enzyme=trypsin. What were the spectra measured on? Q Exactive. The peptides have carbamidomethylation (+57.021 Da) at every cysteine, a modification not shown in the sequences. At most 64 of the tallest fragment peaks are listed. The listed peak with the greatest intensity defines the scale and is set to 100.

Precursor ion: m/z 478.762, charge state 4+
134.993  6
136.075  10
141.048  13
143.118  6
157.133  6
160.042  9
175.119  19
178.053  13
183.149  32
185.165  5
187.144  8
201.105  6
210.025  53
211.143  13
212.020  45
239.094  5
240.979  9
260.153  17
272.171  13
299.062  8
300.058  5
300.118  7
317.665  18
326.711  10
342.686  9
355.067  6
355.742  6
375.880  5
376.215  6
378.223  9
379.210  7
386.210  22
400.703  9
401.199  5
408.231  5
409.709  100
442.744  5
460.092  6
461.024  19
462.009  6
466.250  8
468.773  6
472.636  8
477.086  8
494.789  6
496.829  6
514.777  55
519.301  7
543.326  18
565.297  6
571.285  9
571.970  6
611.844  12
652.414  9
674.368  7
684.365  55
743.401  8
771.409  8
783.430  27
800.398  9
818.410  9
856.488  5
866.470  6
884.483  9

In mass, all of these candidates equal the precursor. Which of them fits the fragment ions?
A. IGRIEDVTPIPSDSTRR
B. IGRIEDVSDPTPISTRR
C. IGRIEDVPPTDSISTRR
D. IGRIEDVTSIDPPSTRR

A - IGRIEDVTPIPSDSTRR.

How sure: 99%
Matched peaks: {"a2": 143.12, "y1": 175.12, "internal-PI-CO": 183.15, "internal-PI": 211.14, "y4++": 260.15, "internal-PSD": 300.12, "y5++": 317.67, "b6++": 342.69, "y7-H2O++": 400.70, "y7-NH3++": 401.20, "y7++": 409.71, "b8++": 442.74, "y8++": 466.25, "y9++": 514.78, "y4": 519.30, "y10++": 565.30, "b6": 684.37, "b7": 783.43, "y7-H2O": 800.40, "y7": 818.41, "a8": 856.49, "b8-H2O": 866.47, "b8": 884.48}